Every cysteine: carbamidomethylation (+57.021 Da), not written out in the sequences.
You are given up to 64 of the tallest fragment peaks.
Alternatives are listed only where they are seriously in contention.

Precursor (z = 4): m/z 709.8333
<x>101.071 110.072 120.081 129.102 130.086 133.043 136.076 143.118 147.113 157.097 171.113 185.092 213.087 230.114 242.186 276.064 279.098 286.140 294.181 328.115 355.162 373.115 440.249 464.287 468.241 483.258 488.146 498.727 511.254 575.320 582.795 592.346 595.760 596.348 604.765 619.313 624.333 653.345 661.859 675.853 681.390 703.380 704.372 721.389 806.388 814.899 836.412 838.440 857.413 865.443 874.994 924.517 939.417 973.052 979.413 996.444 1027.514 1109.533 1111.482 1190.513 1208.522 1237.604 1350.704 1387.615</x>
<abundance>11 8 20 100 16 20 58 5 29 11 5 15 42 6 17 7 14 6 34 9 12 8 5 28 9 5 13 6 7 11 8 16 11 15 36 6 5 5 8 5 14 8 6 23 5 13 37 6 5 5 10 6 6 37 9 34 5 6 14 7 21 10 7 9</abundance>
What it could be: {"IKPEGAIQNNDGLYDPDCDEQGLFK": 0.99}
Modifications: only the fixed ones
Share of listed intensity explained: 78%
Backbone bonds with an ion: 12 of 24
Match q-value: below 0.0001
From protein: Epithelial cell adhesion molecule (Epcam, Q99JW5)
Order not shown by the fragments: I1-K2, P3-G12, Y14-D15, G22-L23
Labelled peaks: 147.11 y1 +K, 294.18 y2 +F, 464.29 y4 +GL, 592.35 y5 +Q, 721.39 y6 +E, 836.41 y7 +D, 996.44 y8 +C, 498.73 y8^2, 1111.48 y9 +D, 1208.52 y10 +P, 604.77 y10^2, 242.19 b2 +IK, 619.31 b12^2, 1350.70 b13 +L, 675.85 b13^2, 814.90 b15^2 +YD, 129.10 y1-18, 130.09 y1-17, 575.32 y5-17, 703.38 y6-18, 979.41 y8-17, 1190.51 y10-18, 595.76 y10-18^2, 806.39 b15-17^2, 143.12 internal GL-28, 171.11 internal GL, 185.09 internal DP-28, 213.09 internal DP, 276.06 internal DC, 279.10 internal YD, 286.14 internal DGL, 328.12 internal DPD, 355.16 internal PEGA, 373.12 internal PDC, 468.24 internal PEGAI, 488.15 internal DPDC, 101.07 immonium Q, 120.08 immonium F, 133.04 immonium C(cam), 136.08 immonium Y

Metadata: The sample was taken from Mus musculus. Sample conditions: genotype: wild type; material: intestine; extract: integral membrane fraction (carbonate-extracted); time: adult. Proteins were digested with trypsin.